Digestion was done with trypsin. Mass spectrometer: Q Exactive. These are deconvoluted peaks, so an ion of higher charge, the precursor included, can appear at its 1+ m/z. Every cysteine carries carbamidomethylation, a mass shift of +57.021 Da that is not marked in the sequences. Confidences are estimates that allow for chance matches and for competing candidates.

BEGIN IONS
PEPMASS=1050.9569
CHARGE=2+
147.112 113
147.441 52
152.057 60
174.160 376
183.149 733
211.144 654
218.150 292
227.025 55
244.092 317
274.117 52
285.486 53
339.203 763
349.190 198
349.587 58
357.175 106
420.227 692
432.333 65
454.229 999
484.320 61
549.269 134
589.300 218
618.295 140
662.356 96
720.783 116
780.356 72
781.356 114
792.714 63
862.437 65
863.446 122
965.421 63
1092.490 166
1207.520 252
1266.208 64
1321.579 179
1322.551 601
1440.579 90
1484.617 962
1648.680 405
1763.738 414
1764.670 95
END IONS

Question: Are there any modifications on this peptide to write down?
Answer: No modifications to list.

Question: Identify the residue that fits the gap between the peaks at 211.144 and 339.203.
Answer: With a residue mass of 128.059, glutamine (Q) matches the gap of 128.059.

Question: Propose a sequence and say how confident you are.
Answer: PLQDYYNDDDAELEAMAK
ID confidence: very high
Close rivals: none in contention

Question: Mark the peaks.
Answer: 147.112 = y1+; 183.149 = a2+; 211.144 = b2+; 218.150 = y2+; 244.092 = int(QD); 339.203 = b3+; 349.190 = y3+; 357.175 = int(LQD); 420.227 = y4+; 454.229 = b4+; 549.269 = y5+; 662.356 = y6+; 780.356 = b6+; 862.437 = y8+; 1092.490 = y10+; 1207.520 = y11+; 1484.617 = y13+

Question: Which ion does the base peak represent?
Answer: m/z 454.229 represents b4+, namely the first 4 residues (PLQD), charge 1+.